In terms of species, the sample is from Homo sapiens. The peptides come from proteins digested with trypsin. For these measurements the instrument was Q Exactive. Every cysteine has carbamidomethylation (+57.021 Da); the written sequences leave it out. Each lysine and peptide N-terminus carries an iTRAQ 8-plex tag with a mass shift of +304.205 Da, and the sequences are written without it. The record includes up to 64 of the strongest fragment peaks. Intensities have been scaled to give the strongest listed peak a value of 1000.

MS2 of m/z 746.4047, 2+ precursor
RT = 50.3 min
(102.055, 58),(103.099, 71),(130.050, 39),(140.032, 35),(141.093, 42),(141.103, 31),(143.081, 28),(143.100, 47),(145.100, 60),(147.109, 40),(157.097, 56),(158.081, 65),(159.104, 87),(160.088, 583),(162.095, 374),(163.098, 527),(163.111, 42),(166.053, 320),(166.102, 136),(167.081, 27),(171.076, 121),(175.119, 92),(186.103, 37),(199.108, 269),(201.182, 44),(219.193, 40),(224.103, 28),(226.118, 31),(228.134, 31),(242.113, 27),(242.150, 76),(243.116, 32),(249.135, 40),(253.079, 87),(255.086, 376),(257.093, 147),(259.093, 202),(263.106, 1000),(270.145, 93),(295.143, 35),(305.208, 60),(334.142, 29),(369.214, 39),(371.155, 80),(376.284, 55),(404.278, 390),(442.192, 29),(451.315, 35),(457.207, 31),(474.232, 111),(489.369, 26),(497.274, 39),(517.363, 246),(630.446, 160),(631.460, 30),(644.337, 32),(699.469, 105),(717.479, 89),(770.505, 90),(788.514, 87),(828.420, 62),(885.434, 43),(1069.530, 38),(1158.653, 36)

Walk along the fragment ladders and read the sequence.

Given a precursor m/z of 746.4047 and a charge of 2+, the neutral mass equals 1490.795 Da.

From the C-terminus, the y series, with water plus one proton (19.018) as its origin:
y1 166.053: +147.035 = M(+15.99)
y2 263.106: +97.053 = P
y3 334.142: +71.036 = A
Last y -> MH+ (whole peptide): 1157.66 = an open gap

Reading from the N-terminal end, the b series starts at a proton (1.007):
b1 404.278: +403.271 = V with the terminal +304.21
b2 517.363: +113.085 = L/I
b3 630.446: +113.083 = L/I
b4 717.479: +87.033 = S
b5 788.514: +71.035 = A
b? 1158.653: +370.139 = an open gap
Last b -> MH+ - H2O (whole peptide): 315.14 = maybe E + W; order not shown

Together the steps give VLLSA[370.139]APM[+15.9949], with each open stretch written as its mass. L = Leu or Ile.

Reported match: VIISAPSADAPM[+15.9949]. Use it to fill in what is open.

370.139 = PSAD (calculated 370.149)
Its calculated mass is 1490.796 Da, and the precursor gives 1490.795.

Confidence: probable, 95%
Interpreted peaks: 102.055 is y1-CH4SO+; 166.053 is y1+; 199.108 is y2-CH4SO+; 263.106 is y2+; 270.145 is y3-CH4SO+; 334.142 is y3+; 369.214 is int ISAP; 371.155 is int PSAD; 376.284 is a1+; 404.278 is b1+; 442.192 is int PSADA; 489.369 is a2+; 517.363 is b2+; 630.446 is b3+; 699.469 is b4-H2O+; 717.479 is b4+; 770.505 is b5-H2O+; 788.514 is b5+; 1158.653 is b9+